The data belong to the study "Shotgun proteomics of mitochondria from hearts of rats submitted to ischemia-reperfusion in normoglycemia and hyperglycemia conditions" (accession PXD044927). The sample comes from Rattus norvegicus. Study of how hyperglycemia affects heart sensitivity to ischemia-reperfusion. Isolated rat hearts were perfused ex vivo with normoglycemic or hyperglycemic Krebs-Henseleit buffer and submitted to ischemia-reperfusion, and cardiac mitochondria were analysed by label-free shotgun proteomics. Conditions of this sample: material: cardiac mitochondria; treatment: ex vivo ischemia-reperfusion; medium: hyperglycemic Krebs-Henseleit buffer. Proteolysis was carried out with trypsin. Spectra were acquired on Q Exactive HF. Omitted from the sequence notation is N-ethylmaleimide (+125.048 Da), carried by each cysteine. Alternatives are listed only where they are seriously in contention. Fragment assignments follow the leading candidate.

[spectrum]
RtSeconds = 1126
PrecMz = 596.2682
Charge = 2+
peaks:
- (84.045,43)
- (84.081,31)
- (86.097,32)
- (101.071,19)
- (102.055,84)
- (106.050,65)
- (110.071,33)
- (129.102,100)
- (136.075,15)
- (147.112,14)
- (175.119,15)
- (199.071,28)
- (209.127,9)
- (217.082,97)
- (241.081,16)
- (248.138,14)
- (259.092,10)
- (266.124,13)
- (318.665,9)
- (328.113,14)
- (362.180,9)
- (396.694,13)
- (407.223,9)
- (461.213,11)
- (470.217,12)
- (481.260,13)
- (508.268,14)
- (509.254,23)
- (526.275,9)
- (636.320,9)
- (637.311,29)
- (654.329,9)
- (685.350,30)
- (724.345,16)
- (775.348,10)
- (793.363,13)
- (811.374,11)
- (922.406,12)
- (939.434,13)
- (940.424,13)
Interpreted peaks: y1+ (106.050); b4+ (526.275); b5+ (654.329); y2-H2O+ (217.082); b4-H2O+ (508.268); b4-NH3+ (509.254); b5-H2O+ (636.320); b5-NH3+ (637.311); b5-H2O++ (318.665); b6-NH3+ (724.345); b6-H2O++ (362.180); b7-NH3+ (811.374); b8-H2O+ (939.434); b8-NH3+ (940.424); b8-H2O++ (470.217); a1+ (101.071); a2+ (248.138); int(EE-H2O) (241.081); int(EE) (259.092); int(HQ) (266.124); immonium E-H2O (84.045); immonium L/I (86.097); immonium E (102.055); immonium H (110.071)
Proposed sequence: QFLHQSSEES
Probability correct: 90%
PTMs: none | Elemental formula: C50H74N14O20 | Mass error: +1.2 ppm | Explained intensity: 64% | Bonds covered: 3 of 9 | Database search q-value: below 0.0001 | Protein's organism: Rattus norvegicus | Residues the ladder does not order: Q1-H4, S6-E9